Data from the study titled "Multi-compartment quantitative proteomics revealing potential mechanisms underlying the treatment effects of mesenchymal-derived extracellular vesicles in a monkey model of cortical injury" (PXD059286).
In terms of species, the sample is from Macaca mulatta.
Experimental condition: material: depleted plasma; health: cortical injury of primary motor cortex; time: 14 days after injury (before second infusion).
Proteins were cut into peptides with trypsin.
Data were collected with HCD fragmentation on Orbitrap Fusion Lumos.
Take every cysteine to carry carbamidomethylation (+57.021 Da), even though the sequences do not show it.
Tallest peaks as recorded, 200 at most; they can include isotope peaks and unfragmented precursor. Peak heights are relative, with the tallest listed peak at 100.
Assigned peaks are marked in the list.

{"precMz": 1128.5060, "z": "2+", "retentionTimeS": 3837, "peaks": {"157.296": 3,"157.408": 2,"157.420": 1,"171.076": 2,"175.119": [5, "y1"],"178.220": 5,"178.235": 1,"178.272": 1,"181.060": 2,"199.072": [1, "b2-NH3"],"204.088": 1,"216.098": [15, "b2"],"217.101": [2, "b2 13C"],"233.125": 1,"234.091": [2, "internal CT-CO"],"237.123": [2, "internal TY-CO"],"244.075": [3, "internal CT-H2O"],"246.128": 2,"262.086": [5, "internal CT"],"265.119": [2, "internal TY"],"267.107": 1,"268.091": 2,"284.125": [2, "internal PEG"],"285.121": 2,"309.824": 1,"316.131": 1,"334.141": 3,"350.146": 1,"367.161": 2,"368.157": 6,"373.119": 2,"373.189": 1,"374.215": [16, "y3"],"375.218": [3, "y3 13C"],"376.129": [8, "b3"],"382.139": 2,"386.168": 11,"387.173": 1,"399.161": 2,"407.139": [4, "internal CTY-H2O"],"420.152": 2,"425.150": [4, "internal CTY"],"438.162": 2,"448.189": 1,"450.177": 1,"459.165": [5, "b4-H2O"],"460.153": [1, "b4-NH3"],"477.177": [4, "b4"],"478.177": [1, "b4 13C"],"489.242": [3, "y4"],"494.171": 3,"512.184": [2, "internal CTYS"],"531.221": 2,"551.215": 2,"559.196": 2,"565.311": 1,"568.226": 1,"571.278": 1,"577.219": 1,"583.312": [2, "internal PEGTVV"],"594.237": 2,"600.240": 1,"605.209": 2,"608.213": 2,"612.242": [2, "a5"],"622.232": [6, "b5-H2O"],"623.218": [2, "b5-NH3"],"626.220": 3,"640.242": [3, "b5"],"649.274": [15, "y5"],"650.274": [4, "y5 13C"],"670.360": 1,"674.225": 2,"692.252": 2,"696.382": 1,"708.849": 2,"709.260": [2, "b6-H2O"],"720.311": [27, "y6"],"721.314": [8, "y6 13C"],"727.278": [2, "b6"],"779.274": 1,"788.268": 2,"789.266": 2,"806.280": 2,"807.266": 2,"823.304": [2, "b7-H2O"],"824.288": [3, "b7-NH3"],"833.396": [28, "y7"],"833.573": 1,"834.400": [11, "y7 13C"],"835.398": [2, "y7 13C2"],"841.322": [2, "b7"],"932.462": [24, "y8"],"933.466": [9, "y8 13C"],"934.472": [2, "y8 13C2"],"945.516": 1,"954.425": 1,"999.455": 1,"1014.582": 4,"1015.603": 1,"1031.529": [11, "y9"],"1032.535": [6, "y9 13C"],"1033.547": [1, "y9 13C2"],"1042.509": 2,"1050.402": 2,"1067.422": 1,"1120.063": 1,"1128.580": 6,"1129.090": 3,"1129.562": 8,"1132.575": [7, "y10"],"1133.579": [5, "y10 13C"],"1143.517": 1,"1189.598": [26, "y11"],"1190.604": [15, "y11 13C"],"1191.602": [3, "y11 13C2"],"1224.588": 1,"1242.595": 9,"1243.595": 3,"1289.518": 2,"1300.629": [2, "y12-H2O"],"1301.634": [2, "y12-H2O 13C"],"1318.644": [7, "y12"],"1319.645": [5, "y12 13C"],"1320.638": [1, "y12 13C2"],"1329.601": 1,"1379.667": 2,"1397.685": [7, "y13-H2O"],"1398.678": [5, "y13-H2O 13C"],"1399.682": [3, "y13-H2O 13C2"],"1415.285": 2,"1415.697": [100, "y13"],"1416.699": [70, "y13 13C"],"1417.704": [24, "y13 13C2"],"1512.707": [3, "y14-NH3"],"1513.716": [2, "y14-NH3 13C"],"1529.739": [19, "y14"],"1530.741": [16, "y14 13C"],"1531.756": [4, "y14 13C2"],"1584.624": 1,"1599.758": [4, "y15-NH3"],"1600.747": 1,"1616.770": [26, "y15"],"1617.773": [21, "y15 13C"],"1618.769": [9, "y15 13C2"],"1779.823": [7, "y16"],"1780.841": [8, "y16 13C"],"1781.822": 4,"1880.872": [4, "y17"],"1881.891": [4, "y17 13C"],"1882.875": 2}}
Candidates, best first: {"SQCTYSNPEGTVVLACDQAR": "99%"}
Modifications: only the fixed ones; Formula: C91H146N28O35S2; Monoisotopic mass: 2254.9947 Da; Error: +1.2 ppm; Share of listed intensity explained: 80%; Order not shown by the fragments: S1-Q2, Q18-A19